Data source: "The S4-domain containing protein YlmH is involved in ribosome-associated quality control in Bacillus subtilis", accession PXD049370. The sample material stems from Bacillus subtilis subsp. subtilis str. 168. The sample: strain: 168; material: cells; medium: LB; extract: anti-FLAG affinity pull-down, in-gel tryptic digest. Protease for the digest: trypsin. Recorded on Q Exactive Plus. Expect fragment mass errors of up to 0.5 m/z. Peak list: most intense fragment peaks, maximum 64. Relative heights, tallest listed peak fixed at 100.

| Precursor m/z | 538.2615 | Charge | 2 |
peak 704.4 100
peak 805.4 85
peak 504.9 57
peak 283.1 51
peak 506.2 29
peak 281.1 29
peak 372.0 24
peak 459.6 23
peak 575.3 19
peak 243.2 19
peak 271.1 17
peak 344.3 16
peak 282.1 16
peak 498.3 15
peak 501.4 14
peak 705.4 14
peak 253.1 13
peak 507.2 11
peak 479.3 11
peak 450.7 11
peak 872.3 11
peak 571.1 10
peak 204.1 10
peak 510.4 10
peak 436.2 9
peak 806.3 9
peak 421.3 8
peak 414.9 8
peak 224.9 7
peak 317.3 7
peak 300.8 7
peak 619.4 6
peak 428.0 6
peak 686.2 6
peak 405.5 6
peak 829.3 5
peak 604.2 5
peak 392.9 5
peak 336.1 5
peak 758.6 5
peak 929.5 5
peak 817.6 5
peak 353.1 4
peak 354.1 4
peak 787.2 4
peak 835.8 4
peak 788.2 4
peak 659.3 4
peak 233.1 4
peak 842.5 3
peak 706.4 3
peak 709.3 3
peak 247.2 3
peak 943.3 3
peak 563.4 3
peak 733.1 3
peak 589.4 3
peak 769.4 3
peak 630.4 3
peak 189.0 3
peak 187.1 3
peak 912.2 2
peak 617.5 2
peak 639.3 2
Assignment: [Acetyl]-DLTEEELGK
Reliability: fair
Assigned peaks:
peak 704.4 100 [y6]
peak 805.4 85 [y7]
peak 504.9 57 [n/a]
peak 283.1 51 [n/a]
peak 506.2 29 [n/a]
peak 281.1 29 [n/a]
peak 372.0 24 [b3]
peak 459.6 23 [n/a]
peak 575.3 19 [y5]
peak 243.2 19 [a2]
peak 271.1 17 [b2]
peak 344.3 16 [a3]
peak 282.1 16 [n/a]
peak 498.3 15 [n/a]
peak 501.4 14 [b4]
peak 705.4 14 [y6 iso1]
peak 253.1 13 [b2-H2O]
peak 507.2 11 [n/a]
peak 479.3 11 [n/a]
peak 450.7 11 [n/a]
peak 872.3 11 [b7]
peak 571.1 10 [n/a]
peak 204.1 10 [y2]
peak 510.4 10 [n/a]
peak 436.2 9 [n/a]
peak 806.3 9 [y7 iso1]
peak 421.3 8 [n/a]
peak 414.9 8 [n/a]
peak 224.9 7 [n/a]
peak 317.3 7 [y3]
peak 300.8 7 [n/a]
peak 619.4 6 [n/a]
peak 428.0 6 [n/a]
peak 686.2 6 [n/a]
peak 405.5 6 [n/a]
peak 829.3 5 [n/a]
peak 604.2 5 [n/a]
peak 392.9 5 [n/a]
peak 336.1 5 [n/a]
peak 758.6 5 [n/a]
peak 929.5 5 [b8]
peak 817.6 5 [n/a]
peak 353.1 4 [n/a]
peak 354.1 4 [n/a]
peak 787.2 4 [n/a]
peak 835.8 4 [n/a]
peak 788.2 4 [n/a]
peak 659.3 4 [n/a]
peak 233.1 4 [n/a]
peak 842.5 3 [n/a]
peak 706.4 3 [n/a]
peak 709.3 3 [n/a]
peak 247.2 3 [n/a]
peak 943.3 3 [n/a]
peak 563.4 3 [n/a]
peak 733.1 3 [n/a]
peak 589.4 3 [n/a]
peak 769.4 3 [n/a]
peak 630.4 3 [b5]
peak 189.0 3 [n/a]
peak 187.1 3 [y2-NH3]
peak 912.2 2 [n/a]
peak 617.5 2 [n/a]
peak 639.3 2 [n/a]